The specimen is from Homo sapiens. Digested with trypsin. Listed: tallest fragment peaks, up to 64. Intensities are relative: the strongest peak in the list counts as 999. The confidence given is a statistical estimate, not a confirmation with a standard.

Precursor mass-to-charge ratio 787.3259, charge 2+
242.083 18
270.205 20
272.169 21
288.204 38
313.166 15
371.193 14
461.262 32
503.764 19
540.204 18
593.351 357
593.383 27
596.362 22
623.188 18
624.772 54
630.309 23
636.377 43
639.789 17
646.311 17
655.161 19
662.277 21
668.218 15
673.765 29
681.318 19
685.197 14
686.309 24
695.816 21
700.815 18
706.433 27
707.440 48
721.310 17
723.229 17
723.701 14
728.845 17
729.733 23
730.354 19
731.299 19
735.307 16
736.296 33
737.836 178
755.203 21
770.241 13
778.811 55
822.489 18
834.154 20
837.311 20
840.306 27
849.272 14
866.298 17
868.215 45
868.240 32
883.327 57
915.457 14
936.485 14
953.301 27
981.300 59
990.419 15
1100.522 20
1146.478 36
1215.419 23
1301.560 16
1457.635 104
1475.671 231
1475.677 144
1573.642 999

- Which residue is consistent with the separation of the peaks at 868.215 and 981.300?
  Measured gap 113.085 versus residue mass 113.084: a match to leucine or isoleucine (L/I).

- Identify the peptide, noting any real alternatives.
  NLY(+79.97)S(+79.97)DDIPHALR - 99%

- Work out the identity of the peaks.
  288.204 = y2, 593.351 = y5, 706.433 = y6, 936.485 = y8, 673.765 = y10^2, 868.215 = b6, 981.300 = b7, 1215.419 = b9, 624.772 = y10-98^2, 681.318 = y11-98^2, 721.310 = y11-18^2, 770.241 = b6-98, 883.327 = b7-98, 1301.560 = b11-98, 953.301 = a7, 778.811 = p-17^2, 1573.642 = p

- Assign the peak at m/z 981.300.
  m/z 981.300 corresponds to b7, i.e. the first 7 residues (NLYSDDI), charge 1+.

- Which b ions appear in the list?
  b6, b7 and b9.

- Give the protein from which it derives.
  Eukaryotic translation initiation factor 3 subunit E (EIF3E, P60228), residues 60 to 71.